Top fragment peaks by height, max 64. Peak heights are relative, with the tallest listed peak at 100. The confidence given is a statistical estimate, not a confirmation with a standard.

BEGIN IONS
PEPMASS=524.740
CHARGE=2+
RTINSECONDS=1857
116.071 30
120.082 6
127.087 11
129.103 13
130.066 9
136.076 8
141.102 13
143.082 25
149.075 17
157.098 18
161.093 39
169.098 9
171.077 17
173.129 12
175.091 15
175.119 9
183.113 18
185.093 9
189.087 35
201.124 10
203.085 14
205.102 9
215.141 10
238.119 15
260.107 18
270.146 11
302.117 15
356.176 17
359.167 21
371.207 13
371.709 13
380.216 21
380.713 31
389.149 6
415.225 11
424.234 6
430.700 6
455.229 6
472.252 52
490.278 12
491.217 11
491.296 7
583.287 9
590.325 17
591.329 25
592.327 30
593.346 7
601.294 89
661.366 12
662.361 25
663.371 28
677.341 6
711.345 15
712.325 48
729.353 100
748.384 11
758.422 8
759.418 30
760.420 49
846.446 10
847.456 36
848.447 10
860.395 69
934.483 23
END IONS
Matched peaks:
mz,ion
175.119,y1 +R
359.167,y3 +N[Ammonia-loss]S
472.252,y4 +L
601.294,y5 +E
729.353,y6 +Q
860.395,y7 +M
430.700,y7^2+
189.087,b2 +ST
455.229,y4-NH3
583.287,y5-H2O
711.345,y6-H2O
712.325,y6-NH3
356.176,y6-H2O^2+
171.077,b2-H2O
302.117,b3-H2O
161.093,a2
260.107,internal MQ
389.149,internal MQE
Candidate sequences:
- STMQELN[Ammonia-loss]SR: favoured
Measured neutral mass: 1047.465 Da

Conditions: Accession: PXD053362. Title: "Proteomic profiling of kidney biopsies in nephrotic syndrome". Source species: Homo sapiens. Sample details: material: laser-microdissected kidney biopsy tissue (FFPE); clinical group: idiopathic nephrotic syndrome. Proteins were digested with trypsin. How were the spectra acquired? On Orbitrap Exploris 480, using HCD.